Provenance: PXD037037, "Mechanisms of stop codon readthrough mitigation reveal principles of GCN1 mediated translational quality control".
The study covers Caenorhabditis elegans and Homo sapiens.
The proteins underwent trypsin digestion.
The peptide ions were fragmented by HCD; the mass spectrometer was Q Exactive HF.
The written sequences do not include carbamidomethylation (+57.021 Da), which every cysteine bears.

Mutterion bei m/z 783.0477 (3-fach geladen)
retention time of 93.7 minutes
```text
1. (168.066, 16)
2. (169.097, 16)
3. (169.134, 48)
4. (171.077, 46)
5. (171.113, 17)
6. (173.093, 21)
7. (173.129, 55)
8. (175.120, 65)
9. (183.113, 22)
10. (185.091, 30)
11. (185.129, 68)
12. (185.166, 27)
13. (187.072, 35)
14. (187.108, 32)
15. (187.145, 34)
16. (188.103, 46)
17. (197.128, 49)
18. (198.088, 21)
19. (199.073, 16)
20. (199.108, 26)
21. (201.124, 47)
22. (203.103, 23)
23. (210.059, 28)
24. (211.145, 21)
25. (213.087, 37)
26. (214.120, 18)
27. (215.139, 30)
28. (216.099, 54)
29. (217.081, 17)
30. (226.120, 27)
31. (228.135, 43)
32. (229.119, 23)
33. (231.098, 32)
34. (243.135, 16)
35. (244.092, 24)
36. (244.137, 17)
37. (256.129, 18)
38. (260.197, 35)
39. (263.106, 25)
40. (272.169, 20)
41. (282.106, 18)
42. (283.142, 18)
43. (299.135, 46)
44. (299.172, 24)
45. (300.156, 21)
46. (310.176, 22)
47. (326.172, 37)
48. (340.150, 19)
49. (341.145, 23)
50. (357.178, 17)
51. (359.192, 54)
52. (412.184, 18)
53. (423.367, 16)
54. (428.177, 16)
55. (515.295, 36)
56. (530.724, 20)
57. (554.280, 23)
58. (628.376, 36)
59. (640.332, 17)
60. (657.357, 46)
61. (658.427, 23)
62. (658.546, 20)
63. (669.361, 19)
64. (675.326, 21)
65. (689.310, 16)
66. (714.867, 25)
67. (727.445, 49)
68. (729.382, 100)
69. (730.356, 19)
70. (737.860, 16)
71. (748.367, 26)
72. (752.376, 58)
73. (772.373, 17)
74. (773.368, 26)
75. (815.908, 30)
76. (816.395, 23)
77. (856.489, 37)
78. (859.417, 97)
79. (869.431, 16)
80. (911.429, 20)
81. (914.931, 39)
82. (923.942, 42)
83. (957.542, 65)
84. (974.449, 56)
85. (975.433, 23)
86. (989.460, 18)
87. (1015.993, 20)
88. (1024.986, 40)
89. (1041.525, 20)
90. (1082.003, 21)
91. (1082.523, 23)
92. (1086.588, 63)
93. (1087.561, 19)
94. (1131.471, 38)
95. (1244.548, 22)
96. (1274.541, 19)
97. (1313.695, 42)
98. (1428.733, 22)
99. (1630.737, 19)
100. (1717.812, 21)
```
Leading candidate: ALNTTESSDDGGLETEVLRPDK
Match confidence: 99%
PTMs: none
Molecular formula: C96H159N27O41
Explained intensity: 34%
Cleavages seen: 16 of 21
Measured neutral mass: 2346.121 Da
Residues the ladder does not order: A1-L2, G11-L13, P20-K22
Ion assignments:
b2+ 185.13
int. GGL 228.14
b3+ 299.17
int. GLE 300.16
int. GGLE 357.18
y3+ 359.19
y4+ 515.30
y5+ 628.38
y12++ 657.36
y13++ 714.87
y6+ 727.45
y14++ 772.37
y15++ 815.91
y7+ 856.49
y16++ 859.42
y17-H2O++ 914.93
y17++ 923.94
y8+ 957.54
y18++ 974.45
y19-H2O++ 1015.99
y19++ 1024.99
y20++ 1082.00
y9+ 1086.59
b13-NH3+ 1244.55
y12+ 1313.70
y13+ 1428.73
y16+ 1717.81